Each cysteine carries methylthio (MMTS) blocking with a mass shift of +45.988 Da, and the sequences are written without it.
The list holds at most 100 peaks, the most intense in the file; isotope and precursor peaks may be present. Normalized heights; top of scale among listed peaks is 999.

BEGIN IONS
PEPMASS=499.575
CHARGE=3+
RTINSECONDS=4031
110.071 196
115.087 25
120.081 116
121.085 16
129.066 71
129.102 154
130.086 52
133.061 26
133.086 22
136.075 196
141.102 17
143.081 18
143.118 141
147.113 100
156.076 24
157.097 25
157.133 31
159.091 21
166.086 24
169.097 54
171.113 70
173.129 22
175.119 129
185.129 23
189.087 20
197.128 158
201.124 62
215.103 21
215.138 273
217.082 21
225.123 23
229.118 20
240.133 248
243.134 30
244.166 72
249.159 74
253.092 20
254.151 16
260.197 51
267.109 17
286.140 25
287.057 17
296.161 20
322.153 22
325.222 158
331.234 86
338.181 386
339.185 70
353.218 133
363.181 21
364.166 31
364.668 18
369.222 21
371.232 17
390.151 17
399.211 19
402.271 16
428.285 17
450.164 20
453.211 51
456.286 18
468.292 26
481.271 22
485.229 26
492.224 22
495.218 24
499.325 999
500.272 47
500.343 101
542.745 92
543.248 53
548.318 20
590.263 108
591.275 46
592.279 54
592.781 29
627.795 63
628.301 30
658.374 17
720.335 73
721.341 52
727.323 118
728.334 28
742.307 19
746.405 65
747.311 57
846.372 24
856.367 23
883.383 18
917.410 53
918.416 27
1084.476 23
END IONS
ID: EIAVDLEHHDYR
P(correct): 99%
Other contenders: none
Elemental formula: C65H97N19O22
Bond coverage: 10 of 11
Protein: Exosome complex exonuclease RRP6 (RRP6, Q12149)
Precursor neutral mass: 1495.703 Da
Residues whose order the peaks leave open: E1-I2
Peaks accounted for: 175.12 y1, 338.18 y2, 453.21 y3, 590.26 y4, 727.32 y5, 364.17 y5^2+, 856.37 y6, 485.23 y7^2+, 1084.48 y8, 542.75 y8^2+, 592.28 y9^2+, 627.80 y10^2+, 243.13 b2, 225.12 b2-18, 296.16 b3-18, 215.14 a2, 286.14 int. AVD, 390.15 int. HHD, 495.22 int. DLEH, 110.07 immonium H, 136.08 immonium Y, 339.19 y2 isotope, 364.67 y5^2+ isotope, 543.25 y8^2+ isotope, 592.78 y9^2+ isotope, 628.30 y10^2+ isotope

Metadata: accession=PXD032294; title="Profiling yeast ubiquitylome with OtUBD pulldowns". Sampled organism(s): Saccharomyces cerevisiae. Experimental condition: material: whole cell lysate, affinity pulldown eluate; medium: YPD; time: mid-exponential phase. The proteins had been digested by trypsin. Source instrument: Q Exactive.